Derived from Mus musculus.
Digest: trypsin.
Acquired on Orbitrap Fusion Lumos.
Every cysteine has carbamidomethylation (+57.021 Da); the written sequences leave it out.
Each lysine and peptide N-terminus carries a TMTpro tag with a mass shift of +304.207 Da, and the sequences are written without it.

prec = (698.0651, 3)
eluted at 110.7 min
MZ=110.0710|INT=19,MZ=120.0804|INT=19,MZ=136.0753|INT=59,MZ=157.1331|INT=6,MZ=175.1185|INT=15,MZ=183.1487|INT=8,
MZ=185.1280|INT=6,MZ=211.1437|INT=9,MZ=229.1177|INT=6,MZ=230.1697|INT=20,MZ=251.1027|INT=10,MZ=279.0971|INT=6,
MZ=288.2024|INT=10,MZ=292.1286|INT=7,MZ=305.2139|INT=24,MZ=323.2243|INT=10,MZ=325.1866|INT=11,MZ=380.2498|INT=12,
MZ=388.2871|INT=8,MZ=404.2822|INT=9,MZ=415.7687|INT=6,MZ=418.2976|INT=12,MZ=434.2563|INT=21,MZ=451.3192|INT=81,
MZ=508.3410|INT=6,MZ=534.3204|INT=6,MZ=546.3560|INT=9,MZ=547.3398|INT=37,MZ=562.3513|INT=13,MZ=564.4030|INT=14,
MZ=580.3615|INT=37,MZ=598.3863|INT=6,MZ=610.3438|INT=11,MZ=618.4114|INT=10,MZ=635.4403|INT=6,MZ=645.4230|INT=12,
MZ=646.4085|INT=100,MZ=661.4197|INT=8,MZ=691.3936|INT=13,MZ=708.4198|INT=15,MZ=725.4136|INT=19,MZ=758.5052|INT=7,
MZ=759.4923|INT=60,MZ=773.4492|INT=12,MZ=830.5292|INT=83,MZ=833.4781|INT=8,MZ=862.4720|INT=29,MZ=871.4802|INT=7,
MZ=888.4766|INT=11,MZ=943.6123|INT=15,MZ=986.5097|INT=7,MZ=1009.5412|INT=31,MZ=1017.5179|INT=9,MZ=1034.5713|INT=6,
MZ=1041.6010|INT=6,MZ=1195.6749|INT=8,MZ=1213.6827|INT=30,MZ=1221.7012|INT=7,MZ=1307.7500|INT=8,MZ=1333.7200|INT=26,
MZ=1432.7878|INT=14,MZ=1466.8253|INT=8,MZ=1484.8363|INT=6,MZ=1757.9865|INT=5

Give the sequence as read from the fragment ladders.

The neutral mass of the precursor (m/z 698.0651, 3+) is 2091.173 Da.

y series, C-terminal residue first, counted from water plus a proton (19.018):
y1 451.3192: +432.3014 = K(+304.21)
y2 580.3615: +129.0423 = E
y3 708.4198: +128.0583 = Q
y4 871.4802: +163.0604 = Y
y5 986.5097: +115.0295 = D
Gap between the last y ion and the whole peptide (MH+): 1105.67 = an unassigned stretch

The b ladder begins at 1.007 (a proton) and is read from the N-terminus:
b1 434.2563: +433.2490 = E with the terminal +304.21
b2 547.3398: +113.0835 = L/I
b3 646.4085: +99.0687 = V
b4 759.4923: +113.0838 = L/I
b5 830.5292: +71.0369 = A
b6 943.6123: +113.0831 = L/I
b8 1221.7012: +278.0889 = a mass that would fit D + Y, or F + M, or M + M(+15.99)

b 943.6123 plus y 986.5097 differs from the neutral mass plus two protons by 163.07 = Y

The peptide matched here is ELVLALYDYQEK; its mass is calculated as 2091.175 Da. The mass differences alone cannot distinguish L from I.

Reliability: 0.99
Matched peaks: 136.0753 = immonium Y, 157.1331 = LA-CO internal, 185.1280 = LA internal, 251.1027 = YD-CO internal, 279.0971 = YD internal, 292.1286 = YQ internal, 305.2139 = cleaved tag, 434.2563 = b_1, 451.3192 = y_1, 547.3398 = b_2, 562.3513 = y_2-H2O, 580.3615 = y_2, 618.4114 = a_3, 646.4085 = b_3, 691.3936 = y_3-NH3, 708.4198 = y_3, 759.4923 = b_4, 830.5292 = b_5, 871.4802 = y_4, 943.6123 = b_6, 986.5097 = y_5, 1221.7012 = b_8